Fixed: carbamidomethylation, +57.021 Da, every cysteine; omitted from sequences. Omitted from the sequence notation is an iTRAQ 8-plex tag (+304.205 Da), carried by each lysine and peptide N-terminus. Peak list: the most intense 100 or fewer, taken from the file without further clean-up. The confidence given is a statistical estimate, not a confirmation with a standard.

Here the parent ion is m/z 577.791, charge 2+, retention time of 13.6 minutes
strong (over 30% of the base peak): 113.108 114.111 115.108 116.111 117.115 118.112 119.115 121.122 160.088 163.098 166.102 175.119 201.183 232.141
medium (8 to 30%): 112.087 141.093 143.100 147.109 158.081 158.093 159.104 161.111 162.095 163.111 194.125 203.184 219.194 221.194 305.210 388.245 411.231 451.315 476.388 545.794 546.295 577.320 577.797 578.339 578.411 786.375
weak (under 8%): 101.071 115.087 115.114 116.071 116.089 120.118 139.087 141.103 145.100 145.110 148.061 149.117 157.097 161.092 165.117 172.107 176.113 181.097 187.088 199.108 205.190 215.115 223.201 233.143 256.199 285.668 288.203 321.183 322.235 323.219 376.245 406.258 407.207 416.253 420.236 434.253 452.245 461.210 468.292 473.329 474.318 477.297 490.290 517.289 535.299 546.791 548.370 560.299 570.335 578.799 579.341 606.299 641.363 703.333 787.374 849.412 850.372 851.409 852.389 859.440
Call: M[+15.9949]LENDGR (very likely)
PTMs: oxidation on M1
Cleavages seen: 4 of 6
Protein: UDP-glucuronate decarboxylase (rfbB, B0JWF6)
Species: Microcystis aeruginosa
Precursor neutral mass: 1153.567 Da
Order not fixed by the main ion series: L2-E3, N4-D5
Fragment matches: Imm-R-NH3 112.09, reporter ion 113.11, reporter ion 114.11, reporter ion 115.11, reporter ion 115.11, reporter ion 116.11, reporter ion 117.12, reporter ion 118.11, reporter ion 119.12, reporter ion 120.12, reporter ion 121.12, y1-NH3 158.09, y1 175.12, y2-NH3 215.12, y2 232.14, y2 isotope 233.14, b1 452.25, y4 461.21, prec-CH4SO++ 545.79, prec-CH4SO++ isotope 546.30, y6 703.33

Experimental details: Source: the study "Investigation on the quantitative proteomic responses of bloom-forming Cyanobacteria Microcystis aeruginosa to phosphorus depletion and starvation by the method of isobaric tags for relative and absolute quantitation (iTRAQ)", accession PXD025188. Sampled organism(s): Microcystis aeruginosa. Sample conditions: strain: FACHB-905; material: cells; medium: BG-11 with varied phosphorus; time: 7 days; mixed conditions: phosphorus 5.4 mg/L (2 replicates), 0.054 mg/L (3 replicates), 0 mg/L (3 replicates); fraction: SCX fraction 6. Peptides were generated by digestion with trypsin. MS2 spectra: HCD, acquired on Q Exactive HF.